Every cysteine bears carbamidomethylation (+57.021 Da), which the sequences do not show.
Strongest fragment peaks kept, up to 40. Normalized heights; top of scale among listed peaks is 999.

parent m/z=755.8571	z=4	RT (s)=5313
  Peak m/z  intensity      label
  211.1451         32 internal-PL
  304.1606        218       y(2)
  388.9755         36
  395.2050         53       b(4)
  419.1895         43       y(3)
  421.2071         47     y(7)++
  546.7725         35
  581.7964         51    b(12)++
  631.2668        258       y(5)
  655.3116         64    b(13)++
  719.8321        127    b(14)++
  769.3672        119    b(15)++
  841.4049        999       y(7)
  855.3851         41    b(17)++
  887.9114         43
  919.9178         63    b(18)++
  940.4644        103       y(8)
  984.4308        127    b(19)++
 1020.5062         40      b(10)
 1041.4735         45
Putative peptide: TGHVKPAEAEAAM[+15.9949]EVDGEELVPLPDDER
Conf.: 99%
Chemical formula: C127H202N34O49S | Calculated monoisotopic mass: 3019.4081 Da | Precursor mass error: -2.9 ppm | Share of listed intensity explained: 94% | Cleavages seen: 14 of 27 | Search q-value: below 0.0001 | From protein: Ubiquitin carboxyl-terminal hydrolase (CHLRE_02g080350v5, A0A2K3E0J5) | Protein's organism: Chlamydomonas reinhardtii | Residues the ladder does not order: T1-V4, K5-E10, D16-G17, P22-L23, P24-D25, E27-R28

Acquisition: organism=Chlamydomonas reinhardtii. The sample: material: soluble secretome of mating gametes; extract: SDS-PAGE gel slice, tryptic digest. Digestion of the proteins employed trypsin. MS used: Orbitrap Fusion.